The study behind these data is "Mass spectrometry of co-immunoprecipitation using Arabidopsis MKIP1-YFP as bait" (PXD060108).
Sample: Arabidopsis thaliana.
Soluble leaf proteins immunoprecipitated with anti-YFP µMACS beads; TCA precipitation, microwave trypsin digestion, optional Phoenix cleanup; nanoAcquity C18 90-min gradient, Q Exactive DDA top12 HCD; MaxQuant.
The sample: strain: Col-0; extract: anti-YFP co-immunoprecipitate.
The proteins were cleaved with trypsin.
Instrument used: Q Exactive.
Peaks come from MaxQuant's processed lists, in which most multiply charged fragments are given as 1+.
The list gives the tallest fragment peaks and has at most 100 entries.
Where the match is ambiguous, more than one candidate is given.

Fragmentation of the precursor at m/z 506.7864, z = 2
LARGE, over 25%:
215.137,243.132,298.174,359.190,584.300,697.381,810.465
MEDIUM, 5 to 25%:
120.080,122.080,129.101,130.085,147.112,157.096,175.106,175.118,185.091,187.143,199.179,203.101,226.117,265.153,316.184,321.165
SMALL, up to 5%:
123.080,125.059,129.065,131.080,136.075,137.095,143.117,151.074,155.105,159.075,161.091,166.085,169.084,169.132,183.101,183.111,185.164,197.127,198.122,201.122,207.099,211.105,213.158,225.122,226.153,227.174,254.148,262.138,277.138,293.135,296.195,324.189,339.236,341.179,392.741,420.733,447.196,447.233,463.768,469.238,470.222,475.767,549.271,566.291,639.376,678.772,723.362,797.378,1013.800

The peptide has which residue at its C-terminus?
K, that is, lysine.

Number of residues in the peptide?
9 amino acid residues.

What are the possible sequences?
TTIIPQPDK
Confidence in the match: confident, 99%
Also possible: none in contention

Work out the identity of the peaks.
y1-H2O = 129.10, y1-NH3 = 130.09, y1 = 147.11, a2 = 175.11, b2-H2O = 185.09, int. TI-CO = 187.14, int. TI-H2O = 197.13, int. PQ-CO = 198.12, int. II-CO = 199.18, b2 = 203.10, int. TI = 215.14, int. PQ = 226.12, int. II = 227.17, y2 = 262.14, b3-H2O = 298.17, b3 = 316.18, y3-H2O = 341.18, y3 = 359.19, y4-H2O = 469.24, y4-NH3 = 470.22, y5-H2O = 566.29, y5 = 584.30, y6 = 697.38, y7 = 810.47

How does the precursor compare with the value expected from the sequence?
The calculated value is m/z 506.7873, and the resulting error is -1.8 ppm.

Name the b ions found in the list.
b2 and b3.

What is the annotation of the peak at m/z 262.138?
Ion y2 is the peak at m/z 262.138: the last 2 residues (DK), charge 1+.